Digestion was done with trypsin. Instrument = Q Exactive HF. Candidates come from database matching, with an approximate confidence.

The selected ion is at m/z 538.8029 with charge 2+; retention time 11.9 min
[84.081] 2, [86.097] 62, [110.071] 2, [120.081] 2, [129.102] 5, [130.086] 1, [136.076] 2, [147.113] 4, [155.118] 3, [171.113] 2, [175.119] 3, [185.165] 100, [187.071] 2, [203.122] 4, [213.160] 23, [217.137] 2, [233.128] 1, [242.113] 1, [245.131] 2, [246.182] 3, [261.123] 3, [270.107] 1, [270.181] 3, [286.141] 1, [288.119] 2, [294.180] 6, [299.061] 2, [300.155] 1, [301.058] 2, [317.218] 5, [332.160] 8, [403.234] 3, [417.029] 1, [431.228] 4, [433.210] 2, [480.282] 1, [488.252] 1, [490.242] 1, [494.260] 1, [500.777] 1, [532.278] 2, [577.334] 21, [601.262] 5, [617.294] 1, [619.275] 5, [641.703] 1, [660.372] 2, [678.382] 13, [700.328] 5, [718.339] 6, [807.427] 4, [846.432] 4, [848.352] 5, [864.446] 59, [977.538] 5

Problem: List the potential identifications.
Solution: VIGETPYAVK
Posterior probability: 99%

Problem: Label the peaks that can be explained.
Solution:
| m/z | ion |
|---|---|
| 147.113 | y1 |
| 246.182 | y2 |
| 317.218 | y3 |
| 480.282 | y4 |
| 577.334 | y5 |
| 678.382 | y6 |
| 807.427 | y7 |
| 864.446 | y8 |
| 977.538 | y9 |
| 213.160 | b2 |
| 270.181 | b3 |
| 129.102 | y1-18 |
| 130.086 | y1-17 |
| 660.372 | y6-18 |
| 846.432 | y8-18 |
| 185.165 | a2 |
| 171.113 | int(IG) |
| 187.071 | int(GE) |
| 233.128 | int(PY-28) |
| 261.123 | int(PY) |
| 270.107 | int(GET-18) |
| 288.119 | int(GET) |
| 300.155 | int(IGE) |
| 332.160 | int(PYA) |
| 431.228 | int(PYAV) |
| 433.210 | int(TPYA) |
| 84.081 | immonium K-17 |
| 86.097 | immonium L/I |
| 136.076 | immonium Y |

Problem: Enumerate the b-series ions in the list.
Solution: b2 and b3.

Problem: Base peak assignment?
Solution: Peak at m/z 185.165, assigned a2: the first 2 residues (VI), charge 1+, minus CO.